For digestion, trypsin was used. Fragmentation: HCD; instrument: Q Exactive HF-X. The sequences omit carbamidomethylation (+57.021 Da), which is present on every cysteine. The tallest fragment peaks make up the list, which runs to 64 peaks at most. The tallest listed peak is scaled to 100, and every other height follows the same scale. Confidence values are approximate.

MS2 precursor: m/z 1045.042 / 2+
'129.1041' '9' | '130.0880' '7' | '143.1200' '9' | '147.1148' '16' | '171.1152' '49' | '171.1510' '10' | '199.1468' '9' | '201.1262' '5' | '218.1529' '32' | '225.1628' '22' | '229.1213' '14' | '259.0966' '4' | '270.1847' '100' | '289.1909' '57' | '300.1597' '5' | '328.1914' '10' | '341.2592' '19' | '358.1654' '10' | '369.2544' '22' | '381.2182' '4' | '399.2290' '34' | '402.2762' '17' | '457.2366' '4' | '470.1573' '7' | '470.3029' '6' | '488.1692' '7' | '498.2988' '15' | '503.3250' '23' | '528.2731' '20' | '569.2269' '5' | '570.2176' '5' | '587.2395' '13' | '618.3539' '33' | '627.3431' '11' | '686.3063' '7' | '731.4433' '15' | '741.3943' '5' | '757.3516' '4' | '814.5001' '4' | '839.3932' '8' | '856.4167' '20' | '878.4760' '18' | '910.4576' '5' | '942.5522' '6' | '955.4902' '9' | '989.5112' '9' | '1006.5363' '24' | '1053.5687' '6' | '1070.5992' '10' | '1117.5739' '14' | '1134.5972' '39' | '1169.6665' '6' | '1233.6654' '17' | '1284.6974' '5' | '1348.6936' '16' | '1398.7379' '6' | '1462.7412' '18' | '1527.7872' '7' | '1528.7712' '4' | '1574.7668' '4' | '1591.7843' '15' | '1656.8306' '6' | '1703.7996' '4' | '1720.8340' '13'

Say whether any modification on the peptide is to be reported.
Yes, specifically oxidation on M12.

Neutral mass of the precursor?
The m/z less the proton mass (1.00728), all multiplied by 2, is 2088.069 Da.

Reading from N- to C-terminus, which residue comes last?
Lysine (K).

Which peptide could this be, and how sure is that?
VAVVEENDVQQM(+15.99)IDTLAAK (prob. 99%)

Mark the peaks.
147.1148 y1, 218.1529 y2, 289.1909 y3, 402.2762 y4, 503.3250 y5, 618.3539 y6, 731.4433 y7, 878.4760 y8, 1006.5363 y9, 1134.5972 y10, 1233.6654 y11, 1348.6936 y12, 1462.7412 y13, 1591.7843 y14, 1720.8340 y15, 910.4576 y16²⁺, 171.1152 b2, 270.1847 b3, 369.2544 b4, 498.2988 b5, 627.3431 b6, 741.3943 b7, 856.4167 b8, 955.4902 b9, 129.1041 y1-H2O, 130.0880 y1-NH3, 201.1262 y2-NH3, 989.5112 y9-NH3, 1070.5992 y10-CH4SO, 1117.5739 y10-NH3, 1169.6665 y11-CH4SO, 1284.6974 y12-CH4SO, 1398.7379 y13-CH4SO, 1527.7872 y14-CH4SO, 1574.7668 y14-NH3, 1656.8306 y15-CH4SO, 1703.7996 y15-NH3, 839.3932 b8-NH3, 143.1200 a2, 341.2592 a4, 470.3029 a5, 171.1510 internal-VV-CO, 199.1468 internal-VV, 229.1213 internal-VE, 259.0966 internal-EE, 328.1914 internal-VVE, 358.1654 internal-VEE, 399.2290 internal-AVVE, 457.2366 internal-VVEE, 488.1692 internal-EEND

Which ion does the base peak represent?
mz=270.1847; ion=b3; description=the first 3 residues (VAV), charge 1+

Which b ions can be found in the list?
b2, b3, b4, b5, b6, b7, b8 and b9.

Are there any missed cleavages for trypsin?
Zero missed sites.

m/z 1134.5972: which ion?
m/z 1134.5972 corresponds to y10, i.e. the last 10 residues (QQMIDTLAAK), charge 1+.